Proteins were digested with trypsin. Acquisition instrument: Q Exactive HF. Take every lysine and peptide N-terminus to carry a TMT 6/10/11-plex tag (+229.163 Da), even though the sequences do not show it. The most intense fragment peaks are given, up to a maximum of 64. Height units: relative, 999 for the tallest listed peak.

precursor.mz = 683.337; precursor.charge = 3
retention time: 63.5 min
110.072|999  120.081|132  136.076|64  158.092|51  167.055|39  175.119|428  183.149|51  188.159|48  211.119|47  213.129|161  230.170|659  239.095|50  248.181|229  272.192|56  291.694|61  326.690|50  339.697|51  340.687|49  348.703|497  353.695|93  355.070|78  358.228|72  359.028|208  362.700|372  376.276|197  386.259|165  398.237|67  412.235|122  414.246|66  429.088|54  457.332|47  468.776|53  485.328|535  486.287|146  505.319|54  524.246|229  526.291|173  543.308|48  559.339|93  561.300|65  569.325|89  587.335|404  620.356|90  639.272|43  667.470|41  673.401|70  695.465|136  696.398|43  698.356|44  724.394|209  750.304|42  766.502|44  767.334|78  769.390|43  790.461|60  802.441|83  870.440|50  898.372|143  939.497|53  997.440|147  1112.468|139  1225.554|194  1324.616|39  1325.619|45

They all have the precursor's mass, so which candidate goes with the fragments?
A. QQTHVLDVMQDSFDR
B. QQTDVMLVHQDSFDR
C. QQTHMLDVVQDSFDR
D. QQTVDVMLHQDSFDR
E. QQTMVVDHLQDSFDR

A - QQTHVLDVMQDSFDR.

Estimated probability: 99%
Peak annotations:
H immonium 110.072
F immonium 120.081
y1-NH3 158.092
y1 175.119
tag ion 230.170
b4-H2O++ 353.695
b1 358.228
b4++ 362.700
b5++ 412.235
b6++ 468.776
b2 486.287
y4 524.246
b7++ 526.291
a3 559.339
b3-H2O 569.325
b3 587.335
y5 639.272
a4 696.398
b4 724.394
y6-NH3 750.304
y6 767.334
y7 898.372
y8 997.440
y9 1112.468
y10 1225.554
y11 1324.616
y11 isotope 1325.619